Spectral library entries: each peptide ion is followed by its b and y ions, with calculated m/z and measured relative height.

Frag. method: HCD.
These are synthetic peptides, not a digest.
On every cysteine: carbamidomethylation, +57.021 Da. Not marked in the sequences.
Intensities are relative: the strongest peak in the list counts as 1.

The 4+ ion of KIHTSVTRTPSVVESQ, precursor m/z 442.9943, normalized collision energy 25
147.076/0.24 <y1>
234.108/0.12 <y2>
242.186/0.01 <b2>
379.245/0.02 <b3>
403.563/0.02 <b11+++>
436.586/0.08 <b12+++>
469.609/0.06 <b13+++>
512.623/0.03 <b14+++>
512.799/0.01 <b9++>
541.634/0.04 <b15+++>
547.625/0.01 <y15+++>
567.325/0.01 <b5>
604.841/0.18 <b11++>
654.375/1.00 <b12++>
703.909/0.52 <b13++>
768.431/0.24 <b14++>

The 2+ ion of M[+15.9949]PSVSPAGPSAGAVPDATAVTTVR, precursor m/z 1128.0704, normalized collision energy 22
175.119/0.10 <y1>
245.095/0.09 <b2>
332.127/0.03 <b3>
375.235/0.04 <y3>
431.196/0.14 <b4>
476.283/0.15 <y4>
518.228/0.50 <b5>
575.351/0.05 <y5>
646.388/0.04 <y6>
686.318/0.16 <b7>
708.378/0.04 <y15++>
743.339/0.18 <b8>
747.436/0.04 <y7>
756.904/0.04 <y16++>
785.415/0.05 <y17++>
818.473/0.10 <y8>
869.460/0.60 <y19++>
912.976/0.33 <y20++>
927.424/0.05 <b10>
962.510/0.06 <y21++>
998.461/0.18 <b11>
1006.026/0.28 <y22++>
1030.553/1.00 <y10>
1054.553/0.05 <y23++>
1055.483/0.03 <b12>
1126.520/0.10 <b13>
1200.658/0.06 <y12>
1225.588/0.47 <b14>
1257.680/0.27 <y13>
1328.717/0.06 <y14>
1415.749/0.02 <y15>
1437.668/0.04 <b16>
1508.705/0.02 <b17>
1512.802/0.20 <y16>
1569.823/0.17 <y17>
1640.860/0.03 <y18>
1737.913/0.41 <y19>
1779.858/0.05 <b20>
1824.945/0.20 <y20>
1880.906/0.02 <b21>
1981.953/0.02 <b22>

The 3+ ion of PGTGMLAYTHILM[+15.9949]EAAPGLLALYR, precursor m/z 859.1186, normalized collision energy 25
155.081/0.03 <b2>
175.119/0.04 <y1>
256.129/0.04 <b3>
313.151/0.04 <b4>
338.182/0.03 <y2>
444.191/0.05 <b5>
451.777/0.28 <y8++>
487.295/0.04 <y9++>
515.245/0.06 <b10++>
522.303/0.06 <y4>
557.275/0.04 <b6>
571.787/0.06 <b11++>
628.312/0.06 <b7>
628.329/0.06 <b12++>
635.388/0.04 <y5>
660.853/0.03 <y12++>
701.846/0.14 <b13++>
766.368/0.25 <b14++>
801.886/0.54 <b15++>
837.405/0.73 <b16++>
842.466/0.04 <y15++>
902.546/1.00 <y8>
973.583/0.20 <y9>
1010.040/0.09 <y18++>
1029.482/0.06 <b10>
1044.620/0.06 <y10>
1066.582/0.08 <y19++>
1160.613/0.05 <y21++>
1173.663/0.05 <y11>
1320.698/0.04 <y12>
1673.803/0.05 <b16>

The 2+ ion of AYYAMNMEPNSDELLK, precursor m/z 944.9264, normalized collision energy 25
147.113/0.06 <y1>
235.108/0.14 <b2>
260.197/0.05 <y2>
373.281/0.03 <y3>
398.171/0.27 <b3>
469.208/0.25 <b4>
502.324/0.03 <y4>
600.249/0.11 <b5>
617.350/0.02 <y5>
645.306/0.01 <y11++>
704.383/0.02 <y6>
710.826/0.02 <y12++>
714.292/0.09 <b6>
746.345/0.03 <y13++>
818.425/0.02 <y7>
827.876/0.18 <y14++>
845.332/0.14 <b7>
909.408/0.01 <y15++>
915.478/1.00 <y8>
974.375/0.13 <b8>
1044.521/0.47 <y9>
1175.561/0.30 <y10>
1289.604/0.45 <y11>
1420.645/0.24 <y12>
1491.682/0.14 <y13>
1654.745/0.03 <y14>

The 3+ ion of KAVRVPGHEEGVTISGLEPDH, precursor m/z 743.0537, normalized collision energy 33
156.077/0.82 <y1>
200.139/0.02 <b2>
271.104/0.17 <y2>
299.208/0.01 <b3>
368.156/1.00 <y3>
423.259/0.25 <b8++>
455.309/0.07 <b4>
487.780/0.34 <b9++>
497.199/0.07 <y4>
552.301/0.27 <b10++>
554.377/0.12 <b5>
580.812/0.53 <b11++>
610.283/0.03 <y5>
630.346/0.24 <b12++>
651.430/0.01 <b6>
667.305/0.09 <y6>
680.870/0.16 <b13++>
708.452/0.10 <b7>
737.412/0.08 <b14++>
754.337/0.23 <y7>
760.355/0.01 <y14++>
780.928/0.03 <b15++>
809.439/0.07 <b16++>
845.510/0.10 <b8>
865.981/0.04 <b17++>
867.421/0.08 <y8>
930.502/0.05 <b18++>
968.468/0.13 <y9>
974.553/0.03 <b9>
1036.542/0.01 <b20++>
1067.537/0.01 <y10>
1103.596/0.02 <b10>
1124.558/0.05 <y11>
1160.617/0.02 <b11>
1253.601/0.02 <y12>
1259.686/0.01 <b12>

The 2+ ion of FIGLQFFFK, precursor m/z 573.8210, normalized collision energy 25
147.113/0.02 <y1>
261.160/0.21 <b2>
294.181/0.03 <y2>
318.181/0.06 <b3>
358.692/0.01 <y5++>
415.234/0.01 <y6++>
431.265/0.01 <b4>
441.250/0.02 <y3>
443.745/0.01 <y7++>
500.287/0.04 <y8++>
559.324/0.01 <b5>
588.318/0.04 <y4>
706.392/0.01 <b6>
716.377/0.09 <y5>
829.461/0.04 <y6>
853.461/0.01 <b7>
886.482/1.00 <y7>
999.566/0.05 <y8>

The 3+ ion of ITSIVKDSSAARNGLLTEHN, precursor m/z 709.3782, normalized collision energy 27
133.061/1.00 <y1>
215.139/0.24 <b2>
270.120/0.35 <y2>
302.171/0.10 <b3>
399.162/0.08 <y3>
415.255/0.10 <b4>
422.742/0.05 <b8++>
500.210/0.06 <y4>
514.324/0.06 <b5>
615.346/0.10 <b12++>
685.345/0.15 <y13++>
742.858/0.13 <y14++>
757.445/0.11 <b7>
783.400/0.27 <y7>
806.906/0.25 <y15++>
844.477/0.18 <b8>
856.440/0.31 <y16++>
912.982/0.09 <y17++>
929.007/0.26 <b18++>
956.498/0.31 <y18++>
1007.022/0.10 <y19++>

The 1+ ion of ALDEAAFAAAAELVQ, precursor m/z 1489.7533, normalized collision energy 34
147.076/0.13 <y1>
185.128/0.08 <b2>
246.145/0.13 <y2>
300.155/0.25 <b3>
429.198/0.31 <b4>
500.235/0.64 <b5>
571.272/1.00 <b6>
718.341/0.73 <b7>
789.378/0.96 <b8>
860.415/0.80 <b9>
931.452/0.55 <b10>
1002.489/0.18 <b11>
1131.532/0.07 <b12>